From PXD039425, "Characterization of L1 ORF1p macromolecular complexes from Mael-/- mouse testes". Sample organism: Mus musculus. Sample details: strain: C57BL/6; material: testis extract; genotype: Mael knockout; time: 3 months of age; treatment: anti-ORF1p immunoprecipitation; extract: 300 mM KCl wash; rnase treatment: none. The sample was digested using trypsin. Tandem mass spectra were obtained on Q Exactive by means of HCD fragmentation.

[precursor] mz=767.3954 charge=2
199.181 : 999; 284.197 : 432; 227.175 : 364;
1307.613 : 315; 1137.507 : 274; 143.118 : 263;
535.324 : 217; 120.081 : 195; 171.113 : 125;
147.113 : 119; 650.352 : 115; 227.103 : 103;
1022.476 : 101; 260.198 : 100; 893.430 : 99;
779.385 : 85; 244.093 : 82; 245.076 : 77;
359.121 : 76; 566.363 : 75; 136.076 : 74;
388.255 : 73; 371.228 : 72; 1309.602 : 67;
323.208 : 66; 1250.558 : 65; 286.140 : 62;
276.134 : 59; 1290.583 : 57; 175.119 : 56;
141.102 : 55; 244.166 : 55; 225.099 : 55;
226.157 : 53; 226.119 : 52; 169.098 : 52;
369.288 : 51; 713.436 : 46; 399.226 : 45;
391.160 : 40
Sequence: IIGIDENEDFQLK
Confidence in the match: 99%
Theoretical neutral mass: 1532.7722 Da
Matched intensity: 81%
Bond coverage: 10 of 12
Precursor neutral mass: 1532.776 Da
Assigned peaks: {"immonium F": 120.081, "IG-CO internal": 143.118, "y1": 147.113, "IG internal": 171.113, "a2": 199.181, "b2": 227.175, "EN internal": 244.093, "DE internal": 245.076, "y2": 260.198, "FQ internal": 276.134, "b3": 284.197, "GID internal": 286.140, "DEN internal": 359.121, "y3-NH3": 371.228, "y3": 388.255, "DFQ internal": 391.160, "IGID internal": 399.226, "y4": 535.324, "y5": 650.352, "y7": 893.430, "y8": 1022.476, "y9": 1137.507, "y11-NH3": 1290.583, "y11": 1307.613}